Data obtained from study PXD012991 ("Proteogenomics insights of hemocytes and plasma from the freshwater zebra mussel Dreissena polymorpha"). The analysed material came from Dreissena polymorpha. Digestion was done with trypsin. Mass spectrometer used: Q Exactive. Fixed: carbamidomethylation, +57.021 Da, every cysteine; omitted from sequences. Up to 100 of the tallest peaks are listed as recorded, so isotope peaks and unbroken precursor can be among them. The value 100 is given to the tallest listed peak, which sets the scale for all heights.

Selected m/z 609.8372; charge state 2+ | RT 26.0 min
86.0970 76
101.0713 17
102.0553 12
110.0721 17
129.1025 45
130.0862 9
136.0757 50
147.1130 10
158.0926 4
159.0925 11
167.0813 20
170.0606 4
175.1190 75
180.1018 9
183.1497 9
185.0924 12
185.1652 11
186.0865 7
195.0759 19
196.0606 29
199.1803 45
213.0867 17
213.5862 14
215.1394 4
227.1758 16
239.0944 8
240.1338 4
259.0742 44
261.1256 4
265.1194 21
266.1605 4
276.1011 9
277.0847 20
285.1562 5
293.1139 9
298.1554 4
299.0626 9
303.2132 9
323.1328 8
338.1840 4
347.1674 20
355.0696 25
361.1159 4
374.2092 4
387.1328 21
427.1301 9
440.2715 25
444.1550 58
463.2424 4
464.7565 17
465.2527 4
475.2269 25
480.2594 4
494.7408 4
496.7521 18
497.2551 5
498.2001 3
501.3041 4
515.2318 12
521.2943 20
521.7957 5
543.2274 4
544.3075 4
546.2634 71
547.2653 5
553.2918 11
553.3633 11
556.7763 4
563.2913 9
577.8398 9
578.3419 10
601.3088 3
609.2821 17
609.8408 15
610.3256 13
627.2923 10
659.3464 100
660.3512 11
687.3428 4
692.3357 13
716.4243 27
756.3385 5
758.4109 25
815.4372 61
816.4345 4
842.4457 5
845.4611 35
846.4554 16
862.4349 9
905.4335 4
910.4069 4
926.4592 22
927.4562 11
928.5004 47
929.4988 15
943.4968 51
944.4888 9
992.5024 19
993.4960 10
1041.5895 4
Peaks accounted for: 86.0970 is imm L/I | 102.0553 is imm E | 110.0721 is imm H | 136.0757 is imm Y | 158.0926 is y1-NH3 | 175.1190 is y1 | 199.1803 is a2 | 227.1758 is b2 | 303.2132 is y2 | 374.2092 is b3 | 440.2715 is y3 | 464.7565 is y7-CH4SO++ | 496.7521 is y7++ | 497.2551 is y7++ isotope | 521.2943 is y8-CH4SO++ | 521.7957 is y8-CH4SO++ isotope | 553.2918 is y8++ | 553.3633 is y4 | 577.8398 is p-CH4SO++ | 578.3419 is p-CH4SO++ isotope | 716.4243 is y5 | 845.4611 is y6 | 928.5004 is y7-CH4SO | 929.4988 is y7-CH4SO isotope | 992.5024 is y7 | 1041.5895 is y8-CH4SO
Proposed peptides: {"ILM(ox)EYIHKR": "99%"}
Modified residues: oxidation on M3 | Chemical formula: C55H91N15O14S | Error: +0.6 ppm | Explained intensity: 34% | Bonds covered: 8 of 8 | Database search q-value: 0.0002 | Source protein: Ribosomal protein L19 (DPMN_022613, A0A9D4NQE4) | Position in protein: 137-145 | Taxon: Dreissena polymorpha | Order taken from the database: none
Probable co-eluting peptide: EM(ox)QGVLAEGNR/2 at m/z 610.29, with 277.0847 is b2 | 475.2269 is y4 | 546.2634 is y5 | 659.3464 is y6 | 758.4109 is y7 | 815.4372 is y8 | 943.4968 is y9